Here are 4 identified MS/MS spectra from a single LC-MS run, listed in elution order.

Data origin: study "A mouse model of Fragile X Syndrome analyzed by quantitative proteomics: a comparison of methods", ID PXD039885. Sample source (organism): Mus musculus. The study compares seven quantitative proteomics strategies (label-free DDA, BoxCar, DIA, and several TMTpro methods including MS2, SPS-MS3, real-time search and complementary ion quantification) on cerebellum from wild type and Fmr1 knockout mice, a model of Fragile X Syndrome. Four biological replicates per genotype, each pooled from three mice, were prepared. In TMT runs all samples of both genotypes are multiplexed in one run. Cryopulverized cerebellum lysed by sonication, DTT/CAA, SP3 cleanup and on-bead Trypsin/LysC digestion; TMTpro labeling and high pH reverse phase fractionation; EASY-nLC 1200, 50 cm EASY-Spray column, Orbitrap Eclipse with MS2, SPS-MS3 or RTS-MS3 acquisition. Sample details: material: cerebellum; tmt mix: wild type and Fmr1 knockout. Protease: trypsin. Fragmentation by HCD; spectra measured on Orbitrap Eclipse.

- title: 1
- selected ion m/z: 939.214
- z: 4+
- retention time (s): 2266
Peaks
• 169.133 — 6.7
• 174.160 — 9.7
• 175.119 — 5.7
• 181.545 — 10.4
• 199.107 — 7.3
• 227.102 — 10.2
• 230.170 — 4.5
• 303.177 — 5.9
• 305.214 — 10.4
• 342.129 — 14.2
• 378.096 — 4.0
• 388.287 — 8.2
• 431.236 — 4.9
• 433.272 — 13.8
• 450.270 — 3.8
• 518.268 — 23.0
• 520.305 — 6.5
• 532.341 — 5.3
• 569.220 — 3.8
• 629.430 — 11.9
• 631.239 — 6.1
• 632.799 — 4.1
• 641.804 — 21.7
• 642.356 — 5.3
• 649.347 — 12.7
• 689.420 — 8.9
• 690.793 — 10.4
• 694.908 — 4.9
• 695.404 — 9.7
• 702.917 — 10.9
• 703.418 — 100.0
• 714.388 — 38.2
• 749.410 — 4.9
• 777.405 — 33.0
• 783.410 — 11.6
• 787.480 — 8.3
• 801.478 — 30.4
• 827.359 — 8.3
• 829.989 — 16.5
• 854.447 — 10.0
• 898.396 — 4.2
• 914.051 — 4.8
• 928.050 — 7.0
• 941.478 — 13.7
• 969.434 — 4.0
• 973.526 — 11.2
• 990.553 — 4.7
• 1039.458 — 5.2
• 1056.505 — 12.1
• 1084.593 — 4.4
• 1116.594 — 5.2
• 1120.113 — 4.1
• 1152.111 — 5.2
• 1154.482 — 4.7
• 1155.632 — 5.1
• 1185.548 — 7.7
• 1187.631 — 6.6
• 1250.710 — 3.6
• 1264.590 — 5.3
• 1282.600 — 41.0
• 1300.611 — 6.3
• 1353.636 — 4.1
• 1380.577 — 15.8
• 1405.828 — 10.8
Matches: {"[TMTpro]-QSEQPVK[TMTpro]PVGPVM[Oxidation]DDAAPEDSAS[Phospho]PVSQQR": "98%"}
Bonds covered: 19 of 28; Order taken from the database: P5-V6, P8-V9, P11-V12, M13-D15, P18-E19, S21-S23, P24-V25
Fragment ions: 175.119 y1; 199.107 int PE-CO; 227.102 int PE; 303.177 y2; 305.214 cleaved tag; 342.129 int PED; 378.096 int M[Oxidation]DD; 431.236 y3; 433.272 b1; 450.270 int PVGPV; 518.268 y4; 520.305 b2; 629.430 int PVK[TMTpro]; 641.804 y12-H3PO4(2+); 649.347 b3; 690.793 y12(2+); 694.908 b7-NH3(2+); 703.418 b7(2+); 714.388 y6; 749.410 a4; 777.405 b4; 783.410 y7-H3PO4; 801.478 b9(2+); 829.989 b10(2+); 854.447 y8-H3PO4; 928.050 b12(2+); 941.478 y9-H3PO4; 973.526 b6; 1039.458 y9; 1056.505 y10-H3PO4; 1116.594 b15(2+); 1152.111 b16(2+); 1154.482 y10; 1185.548 y11-H3PO4; 1187.631 b17(2+); 1282.600 y12-H3PO4; 1353.636 y13-H3PO4; 1380.577 y12; 1405.828 b7

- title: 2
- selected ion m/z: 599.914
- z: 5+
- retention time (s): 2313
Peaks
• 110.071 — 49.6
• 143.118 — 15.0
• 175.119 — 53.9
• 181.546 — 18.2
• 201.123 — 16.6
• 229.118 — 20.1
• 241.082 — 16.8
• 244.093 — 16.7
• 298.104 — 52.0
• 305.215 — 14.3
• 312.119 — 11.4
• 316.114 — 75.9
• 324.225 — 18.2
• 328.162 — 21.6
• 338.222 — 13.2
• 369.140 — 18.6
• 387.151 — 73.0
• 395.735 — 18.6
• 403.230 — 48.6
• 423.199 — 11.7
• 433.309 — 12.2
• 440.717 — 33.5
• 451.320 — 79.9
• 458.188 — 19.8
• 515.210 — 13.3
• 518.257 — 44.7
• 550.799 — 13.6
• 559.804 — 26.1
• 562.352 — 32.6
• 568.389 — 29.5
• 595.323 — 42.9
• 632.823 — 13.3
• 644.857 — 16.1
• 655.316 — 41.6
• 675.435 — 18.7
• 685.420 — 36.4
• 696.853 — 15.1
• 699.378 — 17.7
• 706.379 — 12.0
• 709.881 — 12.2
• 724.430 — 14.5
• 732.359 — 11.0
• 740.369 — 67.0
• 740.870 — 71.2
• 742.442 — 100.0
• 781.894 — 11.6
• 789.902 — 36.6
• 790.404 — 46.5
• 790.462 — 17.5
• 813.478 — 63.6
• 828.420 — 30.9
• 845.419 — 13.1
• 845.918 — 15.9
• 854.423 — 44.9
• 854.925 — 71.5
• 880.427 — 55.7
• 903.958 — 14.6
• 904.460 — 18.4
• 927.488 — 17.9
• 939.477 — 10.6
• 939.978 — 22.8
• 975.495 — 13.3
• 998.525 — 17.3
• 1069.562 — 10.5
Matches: {"K[TMTpro]EIDQEAAVEVSQLRDPQHDLDR": "85%", "[TMTpro]-KEIDQEAAVEVSQLRDPQHDLDR": "10%"}
Positional isomers that this scan does not fully resolve.
Bonds covered: 15 of 22; Order taken from the database: K1-E2, Q5-A7, L14-D16, P17-Q18, L21-D22
Fragment ions, assuming the first: 110.071 immonium H; 175.119 y1; 201.123 int ID-CO; 229.118 int ID; 244.093 int DQ; 305.215 cleaved tag; 328.162 y5(2+); 338.222 b3(2+); 395.735 b4(2+); 403.230 y3; 440.717 y7(2+); 518.257 y4; 550.799 b7-H2O(2+); 559.804 b7(2+); 562.352 b2; 595.323 b8(2+); 632.823 y10(2+); 644.857 b9(2+); 655.316 y5; 675.435 b3; 696.853 y11(2+); 740.369 y12(2+); 740.870 y12(2+) M+1; 789.902 y13(2+); 790.404 y13(2+) M+1; 790.462 b4; 845.419 y14-H2O(2+); 845.918 y14-NH3(2+); 854.423 y14(2+); 854.925 y14(2+) M+1; 880.427 y7; 903.958 y15(2+); 904.460 y15(2+) M+1; 939.477 y16(2+); 939.978 y16(2+) M+1

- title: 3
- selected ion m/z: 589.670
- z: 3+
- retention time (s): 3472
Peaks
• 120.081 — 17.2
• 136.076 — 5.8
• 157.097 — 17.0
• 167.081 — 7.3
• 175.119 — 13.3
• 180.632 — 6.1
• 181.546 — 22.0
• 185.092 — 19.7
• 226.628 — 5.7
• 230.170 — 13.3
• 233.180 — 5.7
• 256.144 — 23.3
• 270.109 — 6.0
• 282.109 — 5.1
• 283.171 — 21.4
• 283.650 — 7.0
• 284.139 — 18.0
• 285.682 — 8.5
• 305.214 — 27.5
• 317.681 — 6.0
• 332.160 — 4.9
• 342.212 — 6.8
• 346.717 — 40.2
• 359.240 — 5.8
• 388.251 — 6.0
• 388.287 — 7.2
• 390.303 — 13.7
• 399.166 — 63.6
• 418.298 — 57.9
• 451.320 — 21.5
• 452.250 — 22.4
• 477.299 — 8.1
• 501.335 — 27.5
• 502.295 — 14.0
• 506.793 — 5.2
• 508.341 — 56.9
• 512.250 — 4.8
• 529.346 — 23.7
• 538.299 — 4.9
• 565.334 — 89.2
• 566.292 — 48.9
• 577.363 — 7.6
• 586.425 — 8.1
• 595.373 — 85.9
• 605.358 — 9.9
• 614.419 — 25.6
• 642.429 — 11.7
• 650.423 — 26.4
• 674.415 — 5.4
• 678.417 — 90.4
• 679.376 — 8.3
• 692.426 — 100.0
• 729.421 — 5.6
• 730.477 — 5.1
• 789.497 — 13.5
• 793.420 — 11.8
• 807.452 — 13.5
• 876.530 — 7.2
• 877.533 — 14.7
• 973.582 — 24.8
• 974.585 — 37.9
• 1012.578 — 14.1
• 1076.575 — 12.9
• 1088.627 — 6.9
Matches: {"[TMTpro]-M[Oxidation]NLNPSFLGIALR via the M+1 peak": "99%"}
Bonds covered: 10 of 12; Order taken from the database: G9-I10, A11-L12
Fragment ions: 120.081 immonium F; 175.119 y1; 305.214 cleaved tag; 342.212 y3-NH3; 359.240 y3; 452.250 b1; 502.295 b2-CH4SO; 529.346 y5; 538.299 a2; 566.292 b2; 642.429 y6; 679.376 b3; 729.421 b4-CH4SO; 789.497 y7; 793.420 b4; 876.530 y8; 877.533 y8 M+1; 973.582 y9; 974.585 y9 M+1

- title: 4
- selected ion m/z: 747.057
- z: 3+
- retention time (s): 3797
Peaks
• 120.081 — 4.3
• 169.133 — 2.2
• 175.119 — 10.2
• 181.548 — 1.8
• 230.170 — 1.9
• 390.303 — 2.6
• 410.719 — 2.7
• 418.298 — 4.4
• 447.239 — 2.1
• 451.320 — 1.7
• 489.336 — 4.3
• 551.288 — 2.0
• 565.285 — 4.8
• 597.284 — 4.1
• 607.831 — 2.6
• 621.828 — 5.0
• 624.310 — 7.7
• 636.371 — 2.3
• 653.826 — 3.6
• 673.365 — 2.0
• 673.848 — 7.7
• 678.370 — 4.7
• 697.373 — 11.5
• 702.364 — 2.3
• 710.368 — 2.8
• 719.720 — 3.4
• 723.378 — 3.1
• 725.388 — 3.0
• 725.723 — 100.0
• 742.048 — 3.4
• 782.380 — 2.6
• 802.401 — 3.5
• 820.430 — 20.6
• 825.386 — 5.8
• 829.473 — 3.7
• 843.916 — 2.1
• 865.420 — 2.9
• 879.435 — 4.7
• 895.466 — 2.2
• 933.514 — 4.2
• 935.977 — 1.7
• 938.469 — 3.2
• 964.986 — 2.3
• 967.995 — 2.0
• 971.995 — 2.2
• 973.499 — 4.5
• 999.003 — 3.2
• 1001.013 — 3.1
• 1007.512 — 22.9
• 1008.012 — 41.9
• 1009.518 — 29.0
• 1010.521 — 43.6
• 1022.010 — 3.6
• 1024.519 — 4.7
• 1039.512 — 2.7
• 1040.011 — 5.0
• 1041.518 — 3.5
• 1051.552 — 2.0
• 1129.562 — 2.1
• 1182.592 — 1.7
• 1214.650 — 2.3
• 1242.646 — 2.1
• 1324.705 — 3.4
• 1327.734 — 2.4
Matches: {"[TMTpro]-LAM[Oxidation]QEFMILPVGASSFR, carrying a sodium ion in place of a proton (+21.982 Da) at an undetermined site": "90%"}
Fragment ions: 120.081 immonium F; 175.119 y1; 390.303 a1; 410.719 y8(2+); 418.298 b1; 489.336 b2; 624.310 y6; 636.371 b3; 723.378 y7; 725.723 parent-CH4SO(3+); 802.401 y14(2+); 820.430 y8; 933.514 y9; 1129.562 b7-CH4SO; 1242.646 b8-CH4SO; 1324.705 y12